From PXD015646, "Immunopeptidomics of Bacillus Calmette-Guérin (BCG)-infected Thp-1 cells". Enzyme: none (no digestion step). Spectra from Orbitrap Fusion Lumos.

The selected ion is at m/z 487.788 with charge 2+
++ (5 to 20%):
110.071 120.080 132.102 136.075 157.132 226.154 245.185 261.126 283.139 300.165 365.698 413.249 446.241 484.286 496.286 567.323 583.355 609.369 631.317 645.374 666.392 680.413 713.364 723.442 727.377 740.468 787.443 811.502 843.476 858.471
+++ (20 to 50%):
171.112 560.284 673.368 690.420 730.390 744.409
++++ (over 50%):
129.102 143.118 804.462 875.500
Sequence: VANGKLM[Oxidation]IL
ID confidence: secure, 99%
Other candidates: none found
Modifications: oxidation on M7 | Calculated monoisotopic mass: 973.5630 Da | Protein match: Cobalamin trafficking protein CblD (MMADHC, Q9H3L0) | Position in protein: 168-176 | Neutral mass: 973.561 Da | Order taken from the database: G4-L6
Ion assignments: 804.46: y7, 143.12: a2, 875.50: y8, 171.11: b2, 730.39: b7, 690.42: y6, 413.25: int(NGKL), 740.47: y7-CH4SO, 811.50: y8-CH4SO, 132.10: y1, 261.13: int(LM[Oxidation]), 843.48: b8, 245.19: y2, 365.70: b7^2, 666.39: b7-CH4SO, 583.36: b6, 858.47: y8-NH3, 787.44: y7-NH3, 713.36: b7-NH3, 300.17: int(NGK), 446.24: int(GKLM[Oxidation])